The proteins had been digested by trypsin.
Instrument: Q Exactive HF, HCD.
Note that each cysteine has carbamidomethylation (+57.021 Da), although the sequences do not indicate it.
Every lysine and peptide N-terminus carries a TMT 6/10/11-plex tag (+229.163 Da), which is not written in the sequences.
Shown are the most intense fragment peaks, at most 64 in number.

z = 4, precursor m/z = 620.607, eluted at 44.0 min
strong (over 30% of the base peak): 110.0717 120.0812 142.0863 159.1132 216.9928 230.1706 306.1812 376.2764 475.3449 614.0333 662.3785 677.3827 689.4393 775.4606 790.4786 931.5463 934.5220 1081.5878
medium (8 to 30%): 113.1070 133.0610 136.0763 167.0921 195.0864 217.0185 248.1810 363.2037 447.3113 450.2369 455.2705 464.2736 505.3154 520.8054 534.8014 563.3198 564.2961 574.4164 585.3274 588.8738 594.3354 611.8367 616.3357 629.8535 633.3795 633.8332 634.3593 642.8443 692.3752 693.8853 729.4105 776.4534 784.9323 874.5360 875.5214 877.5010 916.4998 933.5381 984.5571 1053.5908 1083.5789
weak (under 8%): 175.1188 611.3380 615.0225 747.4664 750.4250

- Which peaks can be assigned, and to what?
  376.2764 = y1 +K, 505.3154 = y2 +E, 633.3795 = y3 +Q, 594.3354 = b6(2+), 629.8535 = b7(2+) +A, 693.8853 = b8(2+) +Q, 750.4250 = b9(2+) +I, 875.5214 = y5-H2O, 585.3274 = b6-H2O(2+), 784.9323 = b10-H2O(2+), 120.0812 = Imm-F, 230.1706 = tag ion

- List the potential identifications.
  KEEDVQAQISFLQEK
Reliability: 0.99
Close rivals: n/a

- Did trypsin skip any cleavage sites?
  1 (after K1).